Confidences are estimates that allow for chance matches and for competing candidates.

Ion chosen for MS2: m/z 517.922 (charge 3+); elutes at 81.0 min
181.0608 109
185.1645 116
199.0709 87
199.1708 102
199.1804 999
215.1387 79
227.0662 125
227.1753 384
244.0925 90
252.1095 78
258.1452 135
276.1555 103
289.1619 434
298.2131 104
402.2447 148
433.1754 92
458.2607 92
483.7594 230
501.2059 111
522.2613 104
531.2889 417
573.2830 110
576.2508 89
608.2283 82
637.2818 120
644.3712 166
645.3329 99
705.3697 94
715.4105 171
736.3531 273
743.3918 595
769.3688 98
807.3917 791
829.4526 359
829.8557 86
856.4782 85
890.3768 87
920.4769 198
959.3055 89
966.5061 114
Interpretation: EDQNVHNALENLR
Match confidence: almost certain, 99%
Not ruled out: nothing close
PTMs: none
Chemical formula: C63H102N22O24
Explained intensity: 24%
Cleavages seen: 6 of 12
Taxon: Chlorobaculum tepidum
Observed mass: 1550.744 Da
Fragment assignments: b2-H2O at 227.0662, y3 at 402.2447, y8++ at 483.7594, y4 at 531.2889, y5 at 644.3712, y11-H2O++ at 645.3329, y6 at 715.4105, y7 at 829.4526, b8-H2O at 890.3768, y8 at 966.5061
Looks chimeric with: LLAVDM(ox)VEK (2+), giving b2 at 227.1753, y2 at 276.1555, b3 at 298.2131, y4 at 522.2613, y5 at 637.2818, y6 at 736.3531, y7 at 807.3917, y8 at 920.4769

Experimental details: organism=Chlorobaculum tepidum TLS. The sample: material: whole cell lysate; time: 40 hours post incubation. Protein cleavage by trypsin. Ion dissociation was performed by HCD.